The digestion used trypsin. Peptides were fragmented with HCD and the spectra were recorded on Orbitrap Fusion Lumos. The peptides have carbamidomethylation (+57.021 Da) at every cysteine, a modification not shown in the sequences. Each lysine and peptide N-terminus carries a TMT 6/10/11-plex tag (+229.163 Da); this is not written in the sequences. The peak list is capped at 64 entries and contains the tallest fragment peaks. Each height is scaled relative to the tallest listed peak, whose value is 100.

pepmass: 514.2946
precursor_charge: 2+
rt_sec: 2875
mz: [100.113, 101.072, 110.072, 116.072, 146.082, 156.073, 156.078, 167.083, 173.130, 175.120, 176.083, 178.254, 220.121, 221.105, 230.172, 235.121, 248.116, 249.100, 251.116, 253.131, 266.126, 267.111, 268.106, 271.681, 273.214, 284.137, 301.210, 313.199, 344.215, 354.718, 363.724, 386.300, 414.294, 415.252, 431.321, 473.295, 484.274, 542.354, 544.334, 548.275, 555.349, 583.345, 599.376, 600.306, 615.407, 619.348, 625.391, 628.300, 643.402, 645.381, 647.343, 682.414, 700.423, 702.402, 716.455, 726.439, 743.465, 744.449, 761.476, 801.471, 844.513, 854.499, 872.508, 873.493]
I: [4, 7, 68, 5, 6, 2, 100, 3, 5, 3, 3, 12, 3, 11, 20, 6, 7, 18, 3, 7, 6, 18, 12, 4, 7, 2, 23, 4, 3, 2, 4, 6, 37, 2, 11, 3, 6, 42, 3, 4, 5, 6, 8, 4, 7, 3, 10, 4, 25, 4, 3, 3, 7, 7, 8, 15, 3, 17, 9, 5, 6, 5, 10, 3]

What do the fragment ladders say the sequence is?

The precursor ion (m/z 514.2946, charge 2+) has a neutral mass of 1026.575 Da.

For the b series, read from the N-terminus and start from a proton (1.007):
b1 301.210: +300.203 = A with the terminal +229.16
b2 414.294: +113.084 = L/I
b3 542.354: +128.060 = Q
b4 643.402: +101.048 = T
b5 744.449: +101.047 = T
b6 872.508: +128.059 = Q
From the last b ion to the whole peptide (MH+ - H2O): 137.06 = H

Match = ALQTTQH, mass (calc.) = 1026.566 Da. The ladders do not distinguish L from I.

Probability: 99%
Fragment annotation:
y1 156.078
y2 284.137
b1 301.210
b2 414.294
b3 542.354
b4 643.402
b5 744.449
b6 872.508
y2-H2O 266.126
y2-NH3 267.111
b4-H2O 625.391
b5-H2O 726.439
b6-H2O 854.499
a1 273.214
a2 386.300
a4 615.407
a5 716.455
a6 844.513
immonium Q 101.072
immonium H 110.072
whole tag 230.172